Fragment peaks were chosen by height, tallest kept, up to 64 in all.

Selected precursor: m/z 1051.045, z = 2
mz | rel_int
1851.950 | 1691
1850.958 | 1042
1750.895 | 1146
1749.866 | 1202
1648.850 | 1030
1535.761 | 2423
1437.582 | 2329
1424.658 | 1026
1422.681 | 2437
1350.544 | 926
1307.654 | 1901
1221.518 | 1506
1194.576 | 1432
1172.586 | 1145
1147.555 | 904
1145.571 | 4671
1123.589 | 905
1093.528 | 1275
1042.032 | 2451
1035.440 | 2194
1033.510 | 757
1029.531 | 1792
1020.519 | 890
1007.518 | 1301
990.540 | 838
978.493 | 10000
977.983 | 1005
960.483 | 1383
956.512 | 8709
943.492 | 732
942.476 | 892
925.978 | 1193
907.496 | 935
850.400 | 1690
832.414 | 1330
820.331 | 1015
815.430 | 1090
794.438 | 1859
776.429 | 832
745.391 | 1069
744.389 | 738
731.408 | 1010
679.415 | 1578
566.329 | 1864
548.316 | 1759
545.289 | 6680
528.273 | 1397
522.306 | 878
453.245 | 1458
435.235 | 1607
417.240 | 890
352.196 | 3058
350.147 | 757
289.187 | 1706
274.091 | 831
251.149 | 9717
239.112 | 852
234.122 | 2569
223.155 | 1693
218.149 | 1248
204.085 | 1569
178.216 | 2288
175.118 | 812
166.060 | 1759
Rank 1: LHTTLLDITDPQSVQQAAK and a sodium ion in place of a proton (+21.982 Da), position not fixed by the fragments
Conf.: high, 90%
Other candidates: nothing close
From protein: Retinol dehydrogenase 5 (RDH5, Q92781)
Ions assigned: 218.149 (y2); 223.155 (a2); 239.112 (int(HT)); 251.149 (b2); 289.187 (y3); 352.196 (b3); 417.240 (y4); 435.235 (b4-H2O); 453.245 (b4); 528.273 (y5-NH3); 548.316 (b5-H2O); 566.329 (b5); 679.415 (b6); 731.408 (y7); 776.429 (b7-H2O); 794.438 (b7); 925.978 (y17++); 942.476 (b17++); 956.512 (y9); 977.983 (b18++); 1042.032 (precursor-H2O++); 1093.528 (y10); 1145.571 (b10); 1194.576 (y11); 1307.654 (y12); 1422.681 (y13); 1535.761 (y14); 1648.850 (y15); 1749.866 (y16); 1850.958 (y17); 1851.950 (y17 iso1)

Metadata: The sample comes from Homo sapiens. The protein sample was treated with trypsin for digestion. The spectra were recorded on Orbitrap Fusion Lumos.